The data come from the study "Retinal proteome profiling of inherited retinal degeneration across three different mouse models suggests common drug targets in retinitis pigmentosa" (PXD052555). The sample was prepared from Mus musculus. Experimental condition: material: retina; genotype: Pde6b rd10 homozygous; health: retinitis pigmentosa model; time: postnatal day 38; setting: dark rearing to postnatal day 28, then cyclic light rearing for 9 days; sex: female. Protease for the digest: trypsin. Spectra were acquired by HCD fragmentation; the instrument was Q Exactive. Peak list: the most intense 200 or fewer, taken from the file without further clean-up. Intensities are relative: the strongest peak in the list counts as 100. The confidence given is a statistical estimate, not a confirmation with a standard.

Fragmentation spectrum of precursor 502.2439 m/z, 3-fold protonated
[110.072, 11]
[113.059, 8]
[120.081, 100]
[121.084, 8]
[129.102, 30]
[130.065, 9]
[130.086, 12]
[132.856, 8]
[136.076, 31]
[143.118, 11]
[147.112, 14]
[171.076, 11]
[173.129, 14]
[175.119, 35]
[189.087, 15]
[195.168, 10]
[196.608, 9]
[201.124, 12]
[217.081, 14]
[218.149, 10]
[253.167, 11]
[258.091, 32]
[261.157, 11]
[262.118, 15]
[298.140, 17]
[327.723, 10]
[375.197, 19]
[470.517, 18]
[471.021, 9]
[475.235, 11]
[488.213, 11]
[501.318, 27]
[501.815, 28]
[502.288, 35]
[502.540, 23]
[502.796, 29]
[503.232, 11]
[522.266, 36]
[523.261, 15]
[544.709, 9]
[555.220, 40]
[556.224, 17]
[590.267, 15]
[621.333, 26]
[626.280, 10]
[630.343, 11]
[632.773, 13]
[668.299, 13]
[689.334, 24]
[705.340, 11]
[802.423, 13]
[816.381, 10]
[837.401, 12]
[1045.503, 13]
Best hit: PC[Carbamidomethyl]PEAISEVFNNK (99%)
Mods: carbamidomethylation on C2; Calculated monoisotopic mass: 1503.7028 Da; Error: +4.7 ppm; Matched intensity: 40%; Bonds covered: 8 of 12; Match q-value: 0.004; Protein match: CD9 antigen (Cd9, P40240); Residues: 178-190; Protein's organism: Mus musculus; Observed mass: 1503.710 Da; Order taken from the database: P1-C2, P3-A5, S7-E8
Interpreted peaks:
- imm. F, 120.081
- imm. F M+1, 121.084
- y1-H2O+, 129.102
- y1-NH3+, 130.086
- y1+, 147.112
- b2+, 258.091
- y2+, 261.157
- internal PEA, 298.140
- y3+, 375.197
- y4+, 522.266
- b5+, 555.220
- b5+ M+1, 556.224
- y5+, 621.333
- b6+, 668.299
- y7+, 837.401